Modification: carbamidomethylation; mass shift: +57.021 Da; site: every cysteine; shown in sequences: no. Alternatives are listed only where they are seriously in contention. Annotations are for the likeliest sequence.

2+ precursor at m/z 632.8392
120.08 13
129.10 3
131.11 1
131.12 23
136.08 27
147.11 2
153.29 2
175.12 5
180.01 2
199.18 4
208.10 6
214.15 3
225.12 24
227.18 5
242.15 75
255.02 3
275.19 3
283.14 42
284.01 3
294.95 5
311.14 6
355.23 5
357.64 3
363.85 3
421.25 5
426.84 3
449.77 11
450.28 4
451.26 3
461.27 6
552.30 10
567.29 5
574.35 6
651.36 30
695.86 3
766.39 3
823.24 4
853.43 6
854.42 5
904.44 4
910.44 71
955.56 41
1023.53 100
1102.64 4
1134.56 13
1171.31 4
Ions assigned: {"120.08": "immonium F", "175.12": "y1", "214.15": "a2", "225.12": "b2-NH3", "242.15": "b2", "355.23": "b3", "421.25": "y3", "552.30": "y4", "567.29": "y10-H2O²⁺", "651.36": "y5", "766.39": "y6", "853.43": "y7", "910.44": "y8", "1023.53": "y9", "1134.56": "y10-NH3"}
Peptide call: LQLGSDVMFVR, very high, 99%
Mods: none; Elemental formula: C56H93N15O16S; Precursor mass error: -0.5 ppm; Matched intensity: 60%; Backbone bonds with an ion: 8 of 10; From protein: pre-mRNA splicing regulator USH1G (USH1G, Q495M9); Position in protein: 247-257; Precursor neutral mass: 1263.664 Da; Order not fixed by the main ion series: L1-Q2, F9-V10

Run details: organism=Homo sapiens. The data were collected using HCD fragmentation.